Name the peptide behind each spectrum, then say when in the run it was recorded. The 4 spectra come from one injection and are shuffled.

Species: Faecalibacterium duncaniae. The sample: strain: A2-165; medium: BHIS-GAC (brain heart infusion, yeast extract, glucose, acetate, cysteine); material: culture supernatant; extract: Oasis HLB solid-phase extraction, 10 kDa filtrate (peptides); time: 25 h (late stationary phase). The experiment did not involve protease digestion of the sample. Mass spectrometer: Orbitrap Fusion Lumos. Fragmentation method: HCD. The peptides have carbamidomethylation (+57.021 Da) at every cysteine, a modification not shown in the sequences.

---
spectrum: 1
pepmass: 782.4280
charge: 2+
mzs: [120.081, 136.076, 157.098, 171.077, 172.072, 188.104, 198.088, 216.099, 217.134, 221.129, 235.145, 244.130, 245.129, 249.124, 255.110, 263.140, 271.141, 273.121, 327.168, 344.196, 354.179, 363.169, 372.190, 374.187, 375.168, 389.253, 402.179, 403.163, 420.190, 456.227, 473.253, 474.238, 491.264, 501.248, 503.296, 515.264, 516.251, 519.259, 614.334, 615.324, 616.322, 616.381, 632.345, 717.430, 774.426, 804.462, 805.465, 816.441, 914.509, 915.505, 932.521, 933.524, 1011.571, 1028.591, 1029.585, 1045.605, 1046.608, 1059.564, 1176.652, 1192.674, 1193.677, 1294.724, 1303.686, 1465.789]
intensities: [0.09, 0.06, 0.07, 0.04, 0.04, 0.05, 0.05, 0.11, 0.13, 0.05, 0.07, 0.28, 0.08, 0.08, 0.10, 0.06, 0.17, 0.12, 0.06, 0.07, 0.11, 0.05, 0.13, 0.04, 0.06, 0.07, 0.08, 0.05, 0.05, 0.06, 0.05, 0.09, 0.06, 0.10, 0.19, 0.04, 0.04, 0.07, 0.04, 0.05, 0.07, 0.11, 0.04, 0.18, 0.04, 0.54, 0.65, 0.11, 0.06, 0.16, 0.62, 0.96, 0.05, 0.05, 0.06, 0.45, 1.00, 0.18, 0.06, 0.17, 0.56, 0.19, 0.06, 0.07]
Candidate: VGNTFLQSTINRTI
Estimated confidence: very high, 99%
Identified fragments: y8 at 932.52; y7 at 804.46; y9 at 1045.61; y4 at 503.30; y6 at 717.43; y10 at 1192.67; b3 at 271.14; b4 at 372.19; GNT internal at 273.12; b4-H2O at 354.18; y5 at 616.38; GNT-H2O internal at 255.11; b5-H2O at 501.25; imm(F) at 120.08; a4 at 344.20; y3 at 389.25; b5 at 519.26; b2 at 157.10; a5 at 491.26; y8-H2O at 914.51; GNTF internal at 420.19; NTF internal at 363.17; b6-H2O at 614.33; b6 at 632.35
RT (min): 42.7

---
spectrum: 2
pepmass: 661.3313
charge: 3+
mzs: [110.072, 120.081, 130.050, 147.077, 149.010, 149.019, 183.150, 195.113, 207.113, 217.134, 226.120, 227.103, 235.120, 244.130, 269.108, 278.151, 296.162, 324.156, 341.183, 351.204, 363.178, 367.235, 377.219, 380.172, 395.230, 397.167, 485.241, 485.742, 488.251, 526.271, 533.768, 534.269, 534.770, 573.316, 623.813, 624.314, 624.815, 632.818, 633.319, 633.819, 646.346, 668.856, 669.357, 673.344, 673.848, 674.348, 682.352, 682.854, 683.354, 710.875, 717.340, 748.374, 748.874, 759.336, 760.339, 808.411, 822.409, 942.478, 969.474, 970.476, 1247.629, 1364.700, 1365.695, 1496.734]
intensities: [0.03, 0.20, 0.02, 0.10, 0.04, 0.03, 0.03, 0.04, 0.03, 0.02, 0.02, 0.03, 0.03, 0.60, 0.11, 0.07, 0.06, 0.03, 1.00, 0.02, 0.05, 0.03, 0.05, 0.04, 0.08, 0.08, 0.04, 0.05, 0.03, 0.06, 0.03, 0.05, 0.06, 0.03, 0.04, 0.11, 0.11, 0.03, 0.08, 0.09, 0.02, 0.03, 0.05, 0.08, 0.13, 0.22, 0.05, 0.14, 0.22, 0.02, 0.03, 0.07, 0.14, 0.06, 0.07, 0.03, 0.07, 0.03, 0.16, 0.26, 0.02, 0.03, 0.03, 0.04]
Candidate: MHQPHQPLPPTVMFPPQ
Estimated confidence: very high, 99%
Identified fragments: y3 at 341.18; y2 at 244.13; imm(F) at 120.08; b8 at 969.47; b12-H2O²⁺ M+1 at 673.85; b2 at 269.11; y1 at 147.08; b3 at 397.17; b12-H2O²⁺ at 673.34; PPTV internal at 395.23; PPT-H2O internal at 278.15; PPT internal at 296.16; b6 at 759.34; PPTVM internal at 526.27; b12²⁺ at 682.35; HQP internal at 363.18; b8²⁺ M+1 at 485.74; b11-H2O²⁺ at 623.81; PP internal at 195.11; b6²⁺ at 380.17; b8²⁺ at 485.24; b11²⁺ at 632.82; PH internal at 235.12; PHQPL internal at 573.32; y3-NH3 at 324.16; b9²⁺ at 533.77; y4 at 488.25; y2-NH3 at 227.10; imm(H) at 110.07; y1-NH3 at 130.05; y2-H2O at 226.12
RT (min): 37.9

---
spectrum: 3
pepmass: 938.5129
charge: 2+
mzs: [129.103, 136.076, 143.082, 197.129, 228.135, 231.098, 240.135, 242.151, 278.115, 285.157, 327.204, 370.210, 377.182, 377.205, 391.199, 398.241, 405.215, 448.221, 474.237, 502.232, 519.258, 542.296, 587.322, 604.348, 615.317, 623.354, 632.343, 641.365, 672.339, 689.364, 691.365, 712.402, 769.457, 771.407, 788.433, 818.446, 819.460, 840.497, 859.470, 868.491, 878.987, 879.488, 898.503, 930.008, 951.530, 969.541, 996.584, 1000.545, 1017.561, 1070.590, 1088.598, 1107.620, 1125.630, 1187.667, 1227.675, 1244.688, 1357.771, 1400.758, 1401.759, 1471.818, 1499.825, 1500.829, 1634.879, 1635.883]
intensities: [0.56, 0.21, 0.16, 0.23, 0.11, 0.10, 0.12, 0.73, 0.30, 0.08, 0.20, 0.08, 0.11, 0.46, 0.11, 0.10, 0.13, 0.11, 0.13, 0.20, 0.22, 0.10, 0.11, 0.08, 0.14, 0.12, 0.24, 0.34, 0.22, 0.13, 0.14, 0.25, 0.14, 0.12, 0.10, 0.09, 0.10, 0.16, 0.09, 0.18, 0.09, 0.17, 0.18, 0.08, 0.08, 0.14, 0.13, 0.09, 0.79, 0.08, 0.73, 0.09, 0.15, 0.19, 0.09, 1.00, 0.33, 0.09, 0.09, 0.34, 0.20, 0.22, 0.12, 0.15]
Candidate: AAVYNLGVAPTKNTVKET
Estimated confidence: very high, 99%
Identified fragments: y12 at 1244.69; y9 at 1017.56; b3 at 242.15; y10 at 1088.60; y3 at 377.21; PTKNTV internal at 641.37; y14 at 1471.82; y13 at 1357.77; YN internal at 278.12; b6 at 632.34; b7-NH3 at 672.34; b15 M+1 at 1500.83; b5 at 519.26; imm(Y) at 136.08; PTK internal at 327.20; b15 at 1499.83; b5-NH3 at 502.23; y11 at 1187.67; b17²⁺ M+1 at 879.49; b2 at 143.08; y15 M+1 at 1635.88; b6-NH3 at 615.32; y6 at 691.37; b4 at 405.22; b7 at 689.36; b8-NH3 at 771.41; y15 at 1634.88; VYN internal at 377.18; YNL internal at 391.20; AVYN internal at 448.22; NL internal at 228.14; b8 at 788.43; PTKNT internal at 542.30; APTK internal at 398.24; y2-H2O at 231.10; y7 at 819.46; b14 M+1 at 1401.76; b14 at 1400.76; b9 at 859.47; b17²⁺ at 878.99; precursor-NH3²⁺ at 930.01; a6 at 604.35; y10-H2O at 1070.59; NLG internal at 285.16
RT (min): 30.2

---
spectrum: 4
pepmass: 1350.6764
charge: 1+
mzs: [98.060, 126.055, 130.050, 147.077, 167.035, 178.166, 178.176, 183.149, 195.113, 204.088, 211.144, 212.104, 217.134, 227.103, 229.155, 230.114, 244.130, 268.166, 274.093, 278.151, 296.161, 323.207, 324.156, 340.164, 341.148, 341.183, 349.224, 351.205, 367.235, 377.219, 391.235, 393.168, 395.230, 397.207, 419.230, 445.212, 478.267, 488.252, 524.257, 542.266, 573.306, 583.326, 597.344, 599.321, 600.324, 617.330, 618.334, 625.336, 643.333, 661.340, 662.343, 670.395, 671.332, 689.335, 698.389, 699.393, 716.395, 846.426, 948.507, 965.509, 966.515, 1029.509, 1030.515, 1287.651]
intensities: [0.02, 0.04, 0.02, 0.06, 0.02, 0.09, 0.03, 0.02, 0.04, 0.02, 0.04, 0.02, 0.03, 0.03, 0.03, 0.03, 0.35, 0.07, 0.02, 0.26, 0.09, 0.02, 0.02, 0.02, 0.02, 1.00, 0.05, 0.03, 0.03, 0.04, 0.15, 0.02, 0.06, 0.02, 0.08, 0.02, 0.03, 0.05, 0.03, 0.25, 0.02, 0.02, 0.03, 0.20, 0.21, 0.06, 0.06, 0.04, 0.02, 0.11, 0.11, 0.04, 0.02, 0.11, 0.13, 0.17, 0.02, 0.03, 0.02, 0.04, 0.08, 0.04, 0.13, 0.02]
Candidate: [Gln->pyro-Glu]-QPLPPTVM[Oxidation]FPPQ
Estimated confidence: very high, 99%
Identified fragments: y3 at 341.18; y2 at 244.13; PPT-H2O internal at 278.15; PPTVM[Oxidation] internal at 542.27; b6-H2O at 599.32; a4 at 391.24; b7-H2O at 698.39; PPTVM[Oxidation]F internal at 689.34; PPT internal at 296.16; b4 at 419.23; PPTV internal at 395.23; y1 at 147.08; b6 at 617.33; y4 at 488.25; y9 at 1029.51; PL internal at 211.14; PP internal at 195.11; y9-CH4SO at 965.51; b7 at 716.40; PTVM[Oxidation] internal at 445.21; PL-CO internal at 183.15
RT (min): 63.7